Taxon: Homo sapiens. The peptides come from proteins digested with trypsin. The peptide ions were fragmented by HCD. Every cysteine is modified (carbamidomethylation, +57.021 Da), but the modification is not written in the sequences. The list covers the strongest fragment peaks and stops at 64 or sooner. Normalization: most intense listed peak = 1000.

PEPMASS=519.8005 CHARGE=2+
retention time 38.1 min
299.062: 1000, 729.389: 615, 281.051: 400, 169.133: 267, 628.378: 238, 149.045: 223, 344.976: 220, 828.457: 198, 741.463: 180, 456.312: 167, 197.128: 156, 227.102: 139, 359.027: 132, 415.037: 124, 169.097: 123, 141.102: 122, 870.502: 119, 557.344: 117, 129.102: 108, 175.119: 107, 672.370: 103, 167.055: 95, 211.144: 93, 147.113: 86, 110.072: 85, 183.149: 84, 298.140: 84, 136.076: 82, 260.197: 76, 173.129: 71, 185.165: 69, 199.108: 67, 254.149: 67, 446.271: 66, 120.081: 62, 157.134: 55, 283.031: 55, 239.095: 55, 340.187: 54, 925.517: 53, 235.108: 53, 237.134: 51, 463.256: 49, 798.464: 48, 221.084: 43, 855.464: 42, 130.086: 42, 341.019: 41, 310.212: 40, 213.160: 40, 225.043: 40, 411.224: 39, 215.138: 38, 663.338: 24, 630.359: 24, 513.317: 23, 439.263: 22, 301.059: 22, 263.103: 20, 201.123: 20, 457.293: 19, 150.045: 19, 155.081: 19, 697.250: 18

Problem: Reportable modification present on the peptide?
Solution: No.

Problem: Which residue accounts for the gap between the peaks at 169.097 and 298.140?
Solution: The difference is 129.043, which corresponds to glutamate (E), residue mass 129.043.

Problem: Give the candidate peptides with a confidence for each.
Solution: APELATPAIR
Confidence: 0.90

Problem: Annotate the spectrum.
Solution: {"y1": 175.119, "y5": 557.344, "y6": 628.378, "y7": 741.463, "y8": 870.502, "b2": 169.097, "b3": 298.140, "b4": 411.224, "y4-NH3": 439.263, "a2": 141.102}
Probable second peptide in the scan: IPVGPETLGR, charge 2, m/z 519.80; its peaks: b2 211.144, b3 310.212, y4 446.271, y6 672.370, y7 729.389, y8 828.457, y9 925.517